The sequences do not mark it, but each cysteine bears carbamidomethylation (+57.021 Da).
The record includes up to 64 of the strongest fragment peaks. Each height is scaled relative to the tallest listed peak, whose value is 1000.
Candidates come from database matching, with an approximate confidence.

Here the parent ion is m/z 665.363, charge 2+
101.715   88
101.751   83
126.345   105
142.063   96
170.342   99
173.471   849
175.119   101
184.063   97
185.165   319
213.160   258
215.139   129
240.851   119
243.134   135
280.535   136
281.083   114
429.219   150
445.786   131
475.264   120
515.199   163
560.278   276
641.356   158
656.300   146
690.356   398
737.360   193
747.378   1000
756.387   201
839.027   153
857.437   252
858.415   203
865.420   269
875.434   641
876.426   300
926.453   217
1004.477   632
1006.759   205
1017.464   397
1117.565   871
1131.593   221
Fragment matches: 175.119 y1 +R, 690.356 y6, 747.378 y7 +G, 875.434 y8 +Q, 1004.477 y9 +E, 1117.565 y10 +L, 213.160 b2 +VI, 858.415 y8-NH3, 429.219 y8-H2O++, 185.165 a2, 215.139 internal-LE-CO, 243.134 internal-LE
Top hit: VILEQGPEAFAR (near certain)
Chemical formula: C60H96N16O18; Calculated monoisotopic mass: 1328.7089 Da; Matched intensity: 48%; Bonds covered: 6 of 11; Neutral mass: 1328.711 Da; Order taken from the database: V1-I2, P7-A11

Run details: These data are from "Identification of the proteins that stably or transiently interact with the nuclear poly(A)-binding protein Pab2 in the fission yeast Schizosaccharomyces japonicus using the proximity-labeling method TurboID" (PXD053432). The origin of the sample is Schizosaccharomyces japonicus. Conditions of this sample: material: vegetative cells; genotype: parental strain (untagged); treatment: no bait (parental control); extract: streptavidin enrichment of biotinylated proteins. The enzyme used for digestion was trypsin. Instrument: Orbitrap Fusion; fragmentation: HCD.